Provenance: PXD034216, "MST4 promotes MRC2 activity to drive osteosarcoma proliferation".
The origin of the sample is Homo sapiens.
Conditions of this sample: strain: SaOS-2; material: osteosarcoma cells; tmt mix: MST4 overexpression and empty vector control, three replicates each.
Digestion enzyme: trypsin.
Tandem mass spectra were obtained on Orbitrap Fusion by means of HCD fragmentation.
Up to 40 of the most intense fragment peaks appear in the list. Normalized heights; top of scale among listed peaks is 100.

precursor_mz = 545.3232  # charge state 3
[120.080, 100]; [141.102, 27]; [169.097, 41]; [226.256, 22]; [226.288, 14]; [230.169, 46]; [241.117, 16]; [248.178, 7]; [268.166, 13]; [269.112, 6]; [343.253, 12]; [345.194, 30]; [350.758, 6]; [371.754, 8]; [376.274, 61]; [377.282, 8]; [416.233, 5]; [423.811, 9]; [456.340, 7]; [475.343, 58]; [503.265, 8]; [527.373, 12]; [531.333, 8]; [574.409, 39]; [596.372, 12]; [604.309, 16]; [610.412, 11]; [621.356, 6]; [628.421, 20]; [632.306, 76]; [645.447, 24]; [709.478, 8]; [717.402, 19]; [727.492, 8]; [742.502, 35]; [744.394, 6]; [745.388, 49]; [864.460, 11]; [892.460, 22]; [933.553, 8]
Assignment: (+229.16)-N(+0.98)ASELFPAVVK(+229.16)
Assignment confidence: 99%
Modifications: a TMT 6/10/11-plex tag on the N-terminus, deamidation on N1 and a TMT 6/10/11-plex tag on K11
Cleavages seen: 10 of 10
Protein's organism: Homo sapiens
Neutral mass: 1632.948 Da
Residues whose order the peaks leave open: none
Fragment annotation:
120.080,imm. F
141.102,internal PA-CO
169.097,internal PA
230.169,whole tag
268.166,internal PAV
345.194,b(1)
371.754,y(5)++
376.274,y(1)
416.233,b(2)
475.343,y(2)
503.265,b(3)
574.409,y(3)
604.309,a(4)
628.421,y(4)-NH3
632.306,b(4)
645.447,y(4)
742.502,y(5)
745.388,b(5)
864.460,a(6)
892.460,b(6)